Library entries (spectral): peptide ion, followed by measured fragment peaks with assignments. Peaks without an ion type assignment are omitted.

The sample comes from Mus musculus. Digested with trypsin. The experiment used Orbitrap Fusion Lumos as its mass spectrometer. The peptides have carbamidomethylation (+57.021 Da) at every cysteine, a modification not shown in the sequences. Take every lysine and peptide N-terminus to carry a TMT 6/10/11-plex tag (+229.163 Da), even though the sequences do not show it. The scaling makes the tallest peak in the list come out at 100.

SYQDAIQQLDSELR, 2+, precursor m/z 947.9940
136.076 10 immonium Y
158.093 16 y(1)-NH3
175.119 60 y(1)
217.082 12 internal SE
230.171 77 intact tag
242.150 8 internal IQ
244.093 4 internal QD
257.125 10 internal QQ
271.177 20 y(2)-NH3
288.204 68 y(2)
292.130 5 internal YQ
313.188 4 internal AIQ
314.099 5 internal DSE-H2O
315.131 6 internal QDA
317.203 43 b(1)
332.110 4 internal DSE
357.178 4 internal QLD
370.209 5 internal IQQ
407.157 7 internal YQD
452.271 19 a(2)
478.194 4 internal YQDA
480.266 20 b(2)
486.268 6 y(4)-H2O
504.279 85 y(4)
580.330 10 a(3)
602.279 5 y(5)-NH3
608.325 18 b(3)
619.305 9 y(5)
723.353 100 b(4)
732.390 5 y(6)
766.395 6 a(5)
794.389 61 b(5)
860.448 7 y(7)
879.479 8 a(6)
907.473 29 b(6)
971.483 5 y(8)-NH3
988.507 7 y(8)
1007.536 4 a(7)
1035.532 13 b(7)
1101.589 5 y(9)
1163.591 6 b(8)
1172.628 29 y(10)
1287.654 7 y(11)
Confidence: 0.99

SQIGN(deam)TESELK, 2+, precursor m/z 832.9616
230.170 100 intact tag
289.207 6 a(1)
317.203 13 b(1)
376.276 38 y(1)
417.266 4 a(2)
445.261 25 b(2)
489.361 11 y(2)
530.351 9 a(3)
558.347 7 b(3)
615.367 5 b(4)
705.435 6 y(4)
730.393 23 b(5)
823.952 3 precursor-H2O++
935.525 11 y(6)
960.484 7 b(7)
1047.513 4 b(8)
1107.570 8 y(8)
1176.554 6 b(9)
Confidence: 0.99

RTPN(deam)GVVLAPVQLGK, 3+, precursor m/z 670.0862
169.098 6 internal AP
169.134 36 internal PV-CO
197.129 25 internal PV
228.135 5 internal VQ
230.171 47 intact tag
325.188 23 internal PVQ
350.204 91 b(4)++
376.277 30 y(1)
378.715 12 b(5)++
386.272 9 b(1)
428.249 26 b(6)++
433.298 100 y(2)
470.293 12 b(2)-NH3
477.783 46 b(7)++
534.326 34 b(8)++
546.382 62 y(3)
569.844 25 b(9)++
657.415 23 y(4)-NH3
674.441 40 y(4)
682.374 8 b(4)-NH3
699.400 43 b(4)
773.509 16 y(5)
827.495 12 a(6)
838.463 6 b(6)-NH3
855.490 17 b(6)
870.562 35 y(6)
926.562 17 a(7)
937.534 6 b(7)-NH3
941.598 7 y(7)
954.558 23 b(7)
1110.683 20 a(9)
1138.677 15 b(9)
Confidence: 0.98

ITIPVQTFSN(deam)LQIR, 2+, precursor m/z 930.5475
120.081 8 immonium F
158.093 6 y(1)-NH3
169.134 12 internal PV-CO
175.119 25 y(1)
197.129 9 internal PV
212.104 4 internal QT-H2O
214.156 4 internal LQ-CO
230.114 3 internal QT
230.171 100 intact tag
242.151 9 internal LQ
249.124 2 internal TF
271.177 8 y(2)-NH3
288.204 5 y(2)
315.260 38 a(1)
325.188 18 internal PVQ
343.255 53 b(1)
350.136 3 internal FSN(deam)
399.236 3 y(3)-NH3
416.263 4 y(3)
416.308 11 a(2)
426.236 7 internal PVQT
426.292 16 b(2)-H2O
444.303 82 b(2)
451.183 2 internal TFSN(deam)
512.321 3 y(4)-NH3
529.347 55 y(4)
529.393 15 a(3)
539.377 8 b(3)-H2O
557.387 30 b(3)
573.305 3 internal PVQTF
644.374 3 y(5)
731.407 3 y(6)
753.509 9 b(5)
878.475 4 y(7)
881.568 3 b(6)
979.523 4 y(8)
1107.580 3 y(9)
1206.649 3 y(10)
1286.688 4 y(11)-NH3
1303.702 28 y(11)
1416.785 3 y(12)
1517.834 6 y(13)
1518.837 7 y(13) iso1
Confidence: 0.99